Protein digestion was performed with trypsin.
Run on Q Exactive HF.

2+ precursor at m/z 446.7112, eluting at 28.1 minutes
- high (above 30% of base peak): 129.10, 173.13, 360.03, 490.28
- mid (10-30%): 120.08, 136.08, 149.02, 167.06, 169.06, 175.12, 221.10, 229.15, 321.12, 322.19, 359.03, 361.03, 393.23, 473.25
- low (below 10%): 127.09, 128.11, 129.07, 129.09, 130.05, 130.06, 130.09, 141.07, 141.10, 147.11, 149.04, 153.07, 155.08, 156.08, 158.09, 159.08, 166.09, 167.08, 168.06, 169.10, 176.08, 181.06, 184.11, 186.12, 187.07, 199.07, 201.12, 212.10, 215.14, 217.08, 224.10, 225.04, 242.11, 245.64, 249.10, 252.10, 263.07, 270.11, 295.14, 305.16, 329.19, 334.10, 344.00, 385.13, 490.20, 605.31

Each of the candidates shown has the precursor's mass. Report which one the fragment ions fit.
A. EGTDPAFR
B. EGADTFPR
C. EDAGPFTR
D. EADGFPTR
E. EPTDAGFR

Best fit: A
Matched b and y ions stand at 7 for A, 2 for B, 1 for C, 1 for D and 2 for E.

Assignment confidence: very strong, 99%
Annotation: y4 = 490.28 | y1 = 175.12 | y3 = 393.23 | F immonium = 120.08 | b2-H2O = 169.06 | y4-NH3 = 473.25 | y2 = 322.19 | b3-H2O = 270.11 | y1-NH3 = 158.09 | a2 = 159.08 | y2-NH3 = 305.16 | y5 = 605.31 | y4(2+) = 245.64 | b2 = 187.07 | b4-H2O = 385.13